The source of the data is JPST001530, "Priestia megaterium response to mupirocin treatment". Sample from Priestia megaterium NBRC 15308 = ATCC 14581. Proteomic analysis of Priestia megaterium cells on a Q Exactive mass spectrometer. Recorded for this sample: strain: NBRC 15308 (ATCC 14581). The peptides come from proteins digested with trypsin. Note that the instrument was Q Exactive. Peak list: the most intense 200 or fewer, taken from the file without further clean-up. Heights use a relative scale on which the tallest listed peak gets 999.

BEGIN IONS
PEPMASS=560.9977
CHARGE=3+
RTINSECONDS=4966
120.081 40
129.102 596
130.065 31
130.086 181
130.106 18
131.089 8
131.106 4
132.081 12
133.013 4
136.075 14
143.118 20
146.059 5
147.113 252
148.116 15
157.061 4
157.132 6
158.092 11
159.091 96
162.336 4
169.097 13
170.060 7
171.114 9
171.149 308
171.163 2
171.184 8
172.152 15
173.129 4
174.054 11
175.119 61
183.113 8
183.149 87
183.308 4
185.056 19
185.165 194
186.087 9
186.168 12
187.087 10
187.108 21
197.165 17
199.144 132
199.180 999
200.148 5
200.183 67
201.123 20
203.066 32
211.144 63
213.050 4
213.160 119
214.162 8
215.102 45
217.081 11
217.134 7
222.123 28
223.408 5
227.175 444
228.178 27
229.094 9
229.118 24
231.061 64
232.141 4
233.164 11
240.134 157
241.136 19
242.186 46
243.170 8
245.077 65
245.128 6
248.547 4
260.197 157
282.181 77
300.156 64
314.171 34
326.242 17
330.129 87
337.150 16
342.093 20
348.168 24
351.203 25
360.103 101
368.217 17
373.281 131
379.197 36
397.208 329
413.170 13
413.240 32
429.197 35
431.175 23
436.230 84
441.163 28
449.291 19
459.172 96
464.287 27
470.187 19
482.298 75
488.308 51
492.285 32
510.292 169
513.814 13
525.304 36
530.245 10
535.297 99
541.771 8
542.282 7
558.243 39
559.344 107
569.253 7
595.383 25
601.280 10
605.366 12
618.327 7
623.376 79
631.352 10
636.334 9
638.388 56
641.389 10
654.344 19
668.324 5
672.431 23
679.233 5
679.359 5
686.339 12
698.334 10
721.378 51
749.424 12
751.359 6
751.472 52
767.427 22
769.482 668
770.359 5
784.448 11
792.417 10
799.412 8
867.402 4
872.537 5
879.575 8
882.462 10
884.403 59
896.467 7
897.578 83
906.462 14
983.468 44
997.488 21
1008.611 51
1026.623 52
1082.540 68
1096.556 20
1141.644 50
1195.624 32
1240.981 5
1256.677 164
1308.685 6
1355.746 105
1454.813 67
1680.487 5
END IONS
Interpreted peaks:
* 147.113 = y1
* 260.197 = y2
* 373.281 = y3
* 488.308 = y4
* 559.344 = y5
* 672.431 = y6
* 769.482 = y7
* 897.578 = y8
* 449.291 = y8^2
* 1026.623 = y9
* 513.814 = y9^2
* 1141.644 = y10
* 1256.677 = y11
* 1355.746 = y12
* 1454.813 = y13
* 784.448 = y14^2
* 227.175 = b2
* 326.242 = b3
* 129.102 = y1-18
* 130.086 = y1-17
* 242.186 = y2-18
* 243.170 = y2-17
* 751.472 = y7-18
* 879.575 = y8-18
* 1008.611 = y9-18
* 199.180 = a2
* 171.149 = internal VV-28
* 183.149 = internal PI-28
* 185.165 = internal LV-28
* 187.108 = internal VD-28
* 199.144 = internal VV
* 201.123 = internal DI-28
* 203.066 = internal DD-28
* 211.144 = internal PI
* 213.160 = internal LV
* 215.102 = internal VD
* 217.081 = internal DE-28
* 229.118 = internal DI
* 231.061 = internal DD
* 245.077 = internal DE
* 282.181 = internal PIA
* 300.156 = internal IAD
* 314.171 = internal VVD
* 330.129 = internal VDD
* 342.093 = internal DDE-18
* 360.103 = internal DDE
* 397.208 = internal PIAD
* 413.240 = internal IADI
* 429.197 = internal VVDD
* 459.172 = internal VDDE
* 510.292 = internal PIADI
* 623.376 = internal PIADIL
* 130.106 = y1-18 M+1
* 131.089 = y1-17 M+1
* 148.116 = y1 M+1
* 172.152 = internal VV-28 M+1
* 186.168 = internal LV-28 M+1
* 200.148 = internal VV M+1
* 200.183 = a2 M+1
* 214.162 = internal LV M+1
* 228.178 = b2 M+1
Sequence: ILVVDDEKPIADILK (0.99)
PTMs: none
Monoisotopic mass: 1679.9709 Da
Share of listed intensity explained: 78%
Backbone bonds with an ion: 14 of 14
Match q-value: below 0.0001
Taxon: Priestia megaterium
Residues whose order the peaks leave open: none